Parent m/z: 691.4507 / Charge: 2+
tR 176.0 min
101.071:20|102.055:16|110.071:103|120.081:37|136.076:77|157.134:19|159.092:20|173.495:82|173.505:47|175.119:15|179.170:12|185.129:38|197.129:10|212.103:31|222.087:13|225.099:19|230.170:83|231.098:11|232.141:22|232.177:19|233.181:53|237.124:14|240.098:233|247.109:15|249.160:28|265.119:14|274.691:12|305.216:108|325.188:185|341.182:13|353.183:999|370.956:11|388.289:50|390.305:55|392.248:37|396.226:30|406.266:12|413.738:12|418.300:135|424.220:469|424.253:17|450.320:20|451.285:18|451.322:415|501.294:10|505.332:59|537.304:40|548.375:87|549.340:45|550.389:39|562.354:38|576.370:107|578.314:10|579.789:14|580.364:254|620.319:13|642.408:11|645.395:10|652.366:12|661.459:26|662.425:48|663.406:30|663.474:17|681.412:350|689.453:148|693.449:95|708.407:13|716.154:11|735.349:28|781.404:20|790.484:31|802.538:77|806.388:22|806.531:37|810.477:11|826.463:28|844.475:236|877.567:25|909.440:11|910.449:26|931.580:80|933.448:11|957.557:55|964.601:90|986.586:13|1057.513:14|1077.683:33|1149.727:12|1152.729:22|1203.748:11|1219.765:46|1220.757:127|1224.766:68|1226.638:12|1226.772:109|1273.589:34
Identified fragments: 451.322 (y1), 580.364 (y2), 689.453 (b4), 418.300 (b1), 305.216 (whole tag), 576.370 (b3), 693.449 (y3), 964.601 (y6), 548.375 (a3), 931.580 (b6), 802.538 (b5), 505.332 (b2), 390.305 (a1), 562.354 (y2-H2O), 806.531 (y4), 661.459 (a4), 877.567 (y5), 102.055 (imm(E))
Best match: [TMTpro]-LSAILEK[TMTpro]
How sure: leaning, 75%
Runners-up: [TMTpro]-ISAIIEK[TMTpro] (doubtful, 20%)
Neutral mass: 1380.887 Da

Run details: The material is from Mus musculus. Digest: trypsin. Instrument and fragmentation method: Orbitrap Fusion, HCD.